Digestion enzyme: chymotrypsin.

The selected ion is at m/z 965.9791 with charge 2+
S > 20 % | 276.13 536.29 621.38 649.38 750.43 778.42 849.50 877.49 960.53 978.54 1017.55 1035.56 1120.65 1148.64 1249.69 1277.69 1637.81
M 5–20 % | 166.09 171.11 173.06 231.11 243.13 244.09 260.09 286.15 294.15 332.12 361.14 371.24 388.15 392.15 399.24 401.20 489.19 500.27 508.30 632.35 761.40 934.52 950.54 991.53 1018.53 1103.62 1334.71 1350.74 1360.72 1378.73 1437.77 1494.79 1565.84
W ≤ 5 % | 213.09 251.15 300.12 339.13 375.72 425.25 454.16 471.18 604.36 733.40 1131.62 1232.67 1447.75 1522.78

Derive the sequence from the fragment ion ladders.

The precursor ion at m/z 965.9791 carries charge 2+, so its neutral mass is 1929.944 Da.

In the b series, reading runs from the N-terminus and begins at a proton (1.007):
b2 286.15: +285.14 = a gap that could be E + R, or V + W
b3 399.24: +113.09 = L/I
b4 536.29: +137.05 = H
b5 649.38: +113.09 = L/I
b6 778.42: +129.04 = E
b7 877.49: +99.07 = V
b8 978.54: +101.05 = T
b9 1035.56: +57.02 = G
b10 1148.64: +113.08 = L/I
b11 1277.69: +129.05 = E
b12 1378.73: +101.04 = T
b14 1522.78: +144.05 = a gap that could be G + S
b15 1637.81: +115.03 = D
Remaining mass between the last b ion and MH+ - H2O: 275.13 = a gap that could be F + Q, or K + M(+15.99)

That gives <gap 285.14>LHLEVTGLET<gap 144.05>D<gap 275.13>; these steps do not settle the rest. Mass does not tell L from I, so L stands for either.

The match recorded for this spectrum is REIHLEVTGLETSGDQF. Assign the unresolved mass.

The gap of 285.14 is RE, calculated 285.144.
The gap of 144.05 is SG, calculated 144.053.
The gap of 275.13 is QF, calculated 275.127.
Its calculated mass is 1929.943 Da, and the precursor gives 1929.944.

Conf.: very high, 99%
Ion assignments: 166.09 [y1], 171.11 [int(GL)], 173.06 [int(GD)], 243.13 [int(EI)], 244.09 [int(DQ)], 251.15 [int(IH)], 260.09 [int(SGD)], 276.13 [y2-H2O], 286.15 [b2], 294.15 [y2], 361.14 [int(TSGD)], 371.24 [a3], 388.15 [int(SGDQ)], 392.15 [y3-NH3], 399.24 [b3], 401.20 [int(TGLE)], 508.30 [a4], 536.29 [b4], 621.38 [a5], 632.35 [b5-NH3], 649.38 [b5], 750.43 [a6], 761.40 [b6-NH3], 778.42 [b6], 849.50 [a7], 877.49 [b7], 950.54 [a8], 960.53 [b8-H2O], 978.54 [b8], 1017.55 [b9-H2O], 1018.53 [b9-NH3], 1035.56 [b9], 1120.65 [a10], 1131.62 [b10-NH3], 1148.64 [b10], 1249.69 [a11], 1277.69 [b11], 1350.74 [a12], 1360.72 [b12-H2O], 1378.73 [b12], 1447.75 [b13-H2O], 1494.79 [a14], 1522.78 [b14], 1637.81 [b15]